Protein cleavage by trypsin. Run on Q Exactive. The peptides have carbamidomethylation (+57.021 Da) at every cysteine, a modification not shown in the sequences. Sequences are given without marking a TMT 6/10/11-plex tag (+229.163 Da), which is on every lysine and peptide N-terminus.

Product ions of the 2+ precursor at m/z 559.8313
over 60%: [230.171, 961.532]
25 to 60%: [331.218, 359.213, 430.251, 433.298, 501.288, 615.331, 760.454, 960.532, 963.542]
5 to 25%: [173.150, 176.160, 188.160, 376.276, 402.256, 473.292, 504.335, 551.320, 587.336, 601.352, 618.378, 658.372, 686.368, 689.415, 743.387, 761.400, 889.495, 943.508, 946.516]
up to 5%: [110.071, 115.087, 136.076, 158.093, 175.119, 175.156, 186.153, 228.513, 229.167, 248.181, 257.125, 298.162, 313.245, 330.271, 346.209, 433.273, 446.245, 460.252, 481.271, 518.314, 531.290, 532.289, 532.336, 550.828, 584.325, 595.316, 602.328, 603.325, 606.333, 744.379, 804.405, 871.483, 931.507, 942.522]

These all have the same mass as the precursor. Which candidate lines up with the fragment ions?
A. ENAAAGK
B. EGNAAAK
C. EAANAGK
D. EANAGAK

C. Count of matched b and y ions: 8 for A, 4 for B, 12 for C and 8 for D.

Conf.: 0.99
Explained peaks: 230.171: intact tag, 257.125: internal AAN, 331.218: a1+, 359.213: b1+, 376.276: y1+, 402.256: a2+, 430.251: b2+, 433.298: y2+, 473.292: a3+, 501.288: b3+, 504.335: y3+, 550.828: prec-H2O++, 551.320: prec-NH3++, 587.336: a4+, 601.352: y4-NH3+, 615.331: b4+, 618.378: y4+, 658.372: a5+, 686.368: b5+, 689.415: y5+, 743.387: b6+, 760.454: y6+